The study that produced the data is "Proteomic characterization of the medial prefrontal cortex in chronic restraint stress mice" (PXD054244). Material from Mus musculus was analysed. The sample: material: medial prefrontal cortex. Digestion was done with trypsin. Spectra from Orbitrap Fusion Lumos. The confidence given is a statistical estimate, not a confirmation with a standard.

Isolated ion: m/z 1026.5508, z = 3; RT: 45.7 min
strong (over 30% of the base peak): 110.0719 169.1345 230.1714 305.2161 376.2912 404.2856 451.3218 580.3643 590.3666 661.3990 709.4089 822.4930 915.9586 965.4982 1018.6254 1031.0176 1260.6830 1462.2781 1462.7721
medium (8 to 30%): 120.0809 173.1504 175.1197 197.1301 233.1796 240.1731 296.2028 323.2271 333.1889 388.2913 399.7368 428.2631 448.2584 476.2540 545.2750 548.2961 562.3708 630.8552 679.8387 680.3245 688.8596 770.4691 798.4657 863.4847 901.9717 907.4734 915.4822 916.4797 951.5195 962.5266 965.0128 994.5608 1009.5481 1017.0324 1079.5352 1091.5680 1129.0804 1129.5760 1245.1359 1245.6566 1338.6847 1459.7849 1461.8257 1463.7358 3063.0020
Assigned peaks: 451.3218 [y1]; 580.3643 [y2]; 709.4089 [y3]; 822.4930 [y4]; 1018.6254 [y6]; 994.5608 [y14 2+]; 404.2856 [b1]; 590.3666 [b2]; 661.3990 [b3]; 798.4657 [b4]; 399.7368 [b4 2+]; 915.4822 [b12 2+]; 965.0128 [b13 2+]; 679.8387 [b8-NH3 2+]; 376.2912 [a1]; 562.3708 [a2]; 770.4691 [a4]; 110.0719 [imm(H)]; 305.2161 [cleaved tag]
Rank 1: (tmtpro)-VWAHYEERPVEEVMPVLEEK(tmtpro) (confidence 0.99)
Share of listed intensity explained: 42%; Bond coverage: 12 of 19; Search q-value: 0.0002; From protein: Staphylococcal nuclease domain-containing protein 1 (Snd1, Q78PY7); Protein positions: 657-676; Neutral mass: 3076.631 Da; Residues the ladder does not order: Y5-E6, E7-E12, P15-V16